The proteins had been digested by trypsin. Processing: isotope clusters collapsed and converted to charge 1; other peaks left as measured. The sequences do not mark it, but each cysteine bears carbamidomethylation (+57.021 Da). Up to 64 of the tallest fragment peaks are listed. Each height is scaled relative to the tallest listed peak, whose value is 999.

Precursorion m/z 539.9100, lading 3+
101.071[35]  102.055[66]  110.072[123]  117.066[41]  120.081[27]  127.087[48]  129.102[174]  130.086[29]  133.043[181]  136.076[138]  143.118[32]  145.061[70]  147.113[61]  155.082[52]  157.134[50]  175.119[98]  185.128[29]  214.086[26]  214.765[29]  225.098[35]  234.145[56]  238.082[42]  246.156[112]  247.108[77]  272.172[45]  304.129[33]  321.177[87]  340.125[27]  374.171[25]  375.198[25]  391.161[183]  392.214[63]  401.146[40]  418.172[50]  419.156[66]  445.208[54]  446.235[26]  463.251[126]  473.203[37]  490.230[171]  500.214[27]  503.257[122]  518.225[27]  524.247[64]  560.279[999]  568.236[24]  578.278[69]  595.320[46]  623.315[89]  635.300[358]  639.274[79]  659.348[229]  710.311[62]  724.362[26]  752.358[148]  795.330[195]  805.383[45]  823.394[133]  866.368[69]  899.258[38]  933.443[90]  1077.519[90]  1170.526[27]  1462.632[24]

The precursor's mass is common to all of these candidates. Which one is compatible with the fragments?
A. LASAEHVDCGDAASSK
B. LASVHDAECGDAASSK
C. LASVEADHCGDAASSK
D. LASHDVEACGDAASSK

LASHDVEACGDAASSK, labeled D.

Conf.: 99%
Fragment matches:
imm E: 102.055
imm H: 110.072
y1-H2O: 129.102
y1-NH3: 130.086
imm C(cam): 133.043
y1: 147.113
a2: 157.134
b2: 185.128
y2: 234.145
y3: 321.177
int. SHD: 340.125
y4: 392.214
y5: 463.251
b5: 524.247
y6: 578.278
a6: 595.320
b6: 623.315
y7: 635.300
a7: 724.362
b7: 752.358
y8: 795.330
b8-H2O: 805.383
b8: 823.394
y9: 866.368